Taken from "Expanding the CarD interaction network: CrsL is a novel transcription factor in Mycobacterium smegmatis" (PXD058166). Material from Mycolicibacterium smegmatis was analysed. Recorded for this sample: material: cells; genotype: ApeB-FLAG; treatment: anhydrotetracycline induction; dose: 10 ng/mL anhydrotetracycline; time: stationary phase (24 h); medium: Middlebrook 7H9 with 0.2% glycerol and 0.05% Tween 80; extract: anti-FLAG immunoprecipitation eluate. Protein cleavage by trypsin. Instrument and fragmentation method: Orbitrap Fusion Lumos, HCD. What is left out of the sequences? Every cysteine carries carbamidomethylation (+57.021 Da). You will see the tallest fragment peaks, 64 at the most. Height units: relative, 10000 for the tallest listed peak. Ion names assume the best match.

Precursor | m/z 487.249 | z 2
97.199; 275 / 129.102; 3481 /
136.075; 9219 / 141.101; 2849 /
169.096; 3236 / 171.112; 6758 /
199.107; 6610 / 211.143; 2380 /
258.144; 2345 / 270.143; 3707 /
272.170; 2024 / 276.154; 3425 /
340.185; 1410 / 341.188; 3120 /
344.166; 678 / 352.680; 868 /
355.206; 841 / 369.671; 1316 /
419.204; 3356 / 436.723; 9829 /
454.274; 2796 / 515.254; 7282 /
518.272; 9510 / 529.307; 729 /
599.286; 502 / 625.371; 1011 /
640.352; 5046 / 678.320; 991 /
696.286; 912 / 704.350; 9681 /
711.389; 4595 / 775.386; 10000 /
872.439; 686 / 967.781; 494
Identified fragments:
y2+: 272.170
y3+: 419.204
y4+: 518.272
y5+: 704.350
y5++: 352.680
y6+: 775.386
y7+: 872.439
y7++: 436.723
b2+: 199.107
b3+: 270.143
y3-CH4SO+: 355.206
y4-CH4SO+: 454.274
y5-CH4SO+: 640.352
y5-NH3++: 344.166
y6-CH4SO+: 711.389
a2+: 171.112
int PA-CO: 141.101
int PA: 169.096
Candidates, best first:
  TPAWVM[Oxidation]PR (0.99)
Modifications: oxidation on M6
Explained intensity: 68%
Measured neutral mass: 972.483 Da